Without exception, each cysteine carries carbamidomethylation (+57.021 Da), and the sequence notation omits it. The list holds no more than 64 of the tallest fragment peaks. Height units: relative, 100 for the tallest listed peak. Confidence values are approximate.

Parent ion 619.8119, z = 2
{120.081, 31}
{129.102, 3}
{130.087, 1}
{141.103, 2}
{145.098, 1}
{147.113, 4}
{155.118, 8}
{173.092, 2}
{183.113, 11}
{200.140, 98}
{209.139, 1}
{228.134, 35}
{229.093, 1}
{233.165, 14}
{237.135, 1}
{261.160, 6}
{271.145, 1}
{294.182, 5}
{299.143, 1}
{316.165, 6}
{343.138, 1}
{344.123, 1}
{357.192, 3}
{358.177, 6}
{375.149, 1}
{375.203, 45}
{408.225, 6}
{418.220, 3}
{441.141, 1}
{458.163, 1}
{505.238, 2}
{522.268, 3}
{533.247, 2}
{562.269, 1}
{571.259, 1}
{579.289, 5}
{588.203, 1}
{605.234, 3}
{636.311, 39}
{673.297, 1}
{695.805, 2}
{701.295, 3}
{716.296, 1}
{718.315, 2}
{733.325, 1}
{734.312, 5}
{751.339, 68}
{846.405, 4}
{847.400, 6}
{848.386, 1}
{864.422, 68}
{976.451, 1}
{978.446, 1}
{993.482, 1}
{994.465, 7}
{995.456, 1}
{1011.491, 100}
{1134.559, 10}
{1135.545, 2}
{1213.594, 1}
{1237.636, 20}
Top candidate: NLFLDGGNNFK
Confidence: very high
Modified residues: none
Monoisotopic mass: 1237.6091 Da
Error: +0.1 ppm
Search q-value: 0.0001
From protein: Pinin (LOC113504900, A0A7E5WSS1)
Residues: 61-71
Protein's organism: Trichoplusia ni
Measured neutral mass: 1237.609 Da
Marked peaks: 120.081 immonium F; 129.102 y1-H2O; 130.087 y1-NH3; 147.113 y1; 200.140 a2; 228.134 b2; 229.093 int(NN); 233.165 int(LF-CO); 261.160 int(LF); 294.182 y2; 343.138 int(GGNN); 344.123 int(DGGN); 357.192 b3-H2O; 358.177 b3-NH3; 375.203 b3; 408.225 y3; 505.238 y4-NH3; 522.268 y4; 562.269 y5-NH3; 579.289 y5; 636.311 y6; 733.325 y7-H2O; 734.312 y7-NH3; 751.339 y7; 846.405 y8-H2O; 847.400 y8-NH3; 864.422 y8; 993.482 y9-H2O; 994.465 y9-NH3; 1011.491 y9

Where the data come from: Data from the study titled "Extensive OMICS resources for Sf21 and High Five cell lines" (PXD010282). The study covers Spodoptera frugiperda and Trichoplusia ni. The sample: strain: High Five; material: cells; extract: tryptic peptides, high pH reversed-phase prefractionated; method: MaxQuant Andromeda peak list, HCD FTMS. Enzymatic digestion was performed using trypsin. Fragments with a clear isotope pattern were recalculated as singly charged ions.